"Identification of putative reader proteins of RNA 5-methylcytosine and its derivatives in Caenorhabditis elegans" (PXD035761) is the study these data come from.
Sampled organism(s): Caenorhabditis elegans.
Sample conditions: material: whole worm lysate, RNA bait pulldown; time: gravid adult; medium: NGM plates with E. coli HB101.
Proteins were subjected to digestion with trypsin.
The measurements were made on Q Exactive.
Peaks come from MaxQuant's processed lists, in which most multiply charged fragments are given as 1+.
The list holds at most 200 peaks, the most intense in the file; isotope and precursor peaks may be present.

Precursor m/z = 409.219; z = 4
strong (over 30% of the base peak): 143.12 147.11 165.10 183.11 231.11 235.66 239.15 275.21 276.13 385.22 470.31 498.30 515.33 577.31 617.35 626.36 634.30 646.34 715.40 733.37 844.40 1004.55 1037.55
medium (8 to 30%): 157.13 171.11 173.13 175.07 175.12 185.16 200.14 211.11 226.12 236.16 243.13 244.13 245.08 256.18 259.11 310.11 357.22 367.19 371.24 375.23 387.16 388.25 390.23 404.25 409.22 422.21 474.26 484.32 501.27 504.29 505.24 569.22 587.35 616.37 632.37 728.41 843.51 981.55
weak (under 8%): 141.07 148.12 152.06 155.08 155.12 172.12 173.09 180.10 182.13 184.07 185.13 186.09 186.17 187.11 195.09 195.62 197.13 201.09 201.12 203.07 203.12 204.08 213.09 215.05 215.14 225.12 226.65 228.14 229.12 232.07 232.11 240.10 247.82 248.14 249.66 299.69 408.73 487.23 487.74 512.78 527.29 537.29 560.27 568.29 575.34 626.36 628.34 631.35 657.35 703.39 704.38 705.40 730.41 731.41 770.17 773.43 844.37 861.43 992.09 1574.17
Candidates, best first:
#1 VRELQFQVDEDKK - very strong
Formula: C71H116N20O24
Monoisotopic mass: 1632.8471 Da
Explained intensity: 40%
Backbone bonds with an ion: 10 of 12
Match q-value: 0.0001
Protein match: Myosin-4 (unc-54, P02566)
Protein positions: 1856-1868
Organism: Caenorhabditis elegans
Observed mass: 1632.847 Da
Annotation:
b3	385.22
y7-17	844.40
b4	498.30
y5	634.30
y6	733.37
y2	275.21
b5	626.36
y1	147.11
b2-17	239.15
a4	470.31
a3	357.22
y6(2+)	367.19
b2	256.18
precursor(4+)	409.22
y3	390.23
y7-18(2+)	422.21
y4-18	501.27
int(RELQ)	527.29
b6	773.43
y9-17(2+)	560.27
y1 isotope	148.12
y3-17(2+)	187.11
y3(2+)	195.62
y7	861.43
b4(2+)	249.66